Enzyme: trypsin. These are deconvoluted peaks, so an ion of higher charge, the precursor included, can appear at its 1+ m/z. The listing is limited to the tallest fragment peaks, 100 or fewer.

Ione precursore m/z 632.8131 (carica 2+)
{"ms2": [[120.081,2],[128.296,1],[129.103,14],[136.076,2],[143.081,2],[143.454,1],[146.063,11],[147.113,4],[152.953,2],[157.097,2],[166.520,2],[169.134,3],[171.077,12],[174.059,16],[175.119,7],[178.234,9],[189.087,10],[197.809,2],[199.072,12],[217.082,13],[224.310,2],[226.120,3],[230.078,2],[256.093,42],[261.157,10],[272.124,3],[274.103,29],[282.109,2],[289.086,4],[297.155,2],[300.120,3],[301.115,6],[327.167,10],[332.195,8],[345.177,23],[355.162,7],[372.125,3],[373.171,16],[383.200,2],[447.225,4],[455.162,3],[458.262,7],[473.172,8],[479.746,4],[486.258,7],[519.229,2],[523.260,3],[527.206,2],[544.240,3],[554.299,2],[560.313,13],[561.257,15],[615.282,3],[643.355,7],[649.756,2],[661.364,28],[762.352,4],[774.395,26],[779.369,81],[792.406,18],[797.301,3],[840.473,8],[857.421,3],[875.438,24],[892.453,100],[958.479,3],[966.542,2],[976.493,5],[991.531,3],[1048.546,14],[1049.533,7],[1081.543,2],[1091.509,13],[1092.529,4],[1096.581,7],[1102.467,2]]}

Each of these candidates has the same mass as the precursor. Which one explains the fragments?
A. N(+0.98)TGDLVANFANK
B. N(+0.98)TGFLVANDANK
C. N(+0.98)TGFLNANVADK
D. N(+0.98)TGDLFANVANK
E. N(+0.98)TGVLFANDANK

Option E. The b and y ion matches total 7 for A, 9 for B, 5 for C, 7 for D and 13 for E.

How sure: 0.99
Peak assignments: 892.453 y8, 779.369 y7, 256.093 b3-H2O, 274.103 b3, 875.438 y8-NH3, 345.177 a4, 373.171 b4, 561.257 y5, 129.103 y1-H2O, 1048.546 y10, 217.082 b2, 199.072 b2-H2O, 261.157 y2, 189.087 a2, 332.195 y3, 458.262 a5, 486.258 b5, 355.162 b4-H2O, 301.115 int AND, 147.113 y1, 762.352 y7-NH3, 447.225 y4, 991.531 y9, 615.282 y6-NH3, 544.240 y5-NH3, 157.097 int GV, 230.078 int ND, 120.081 imm(F)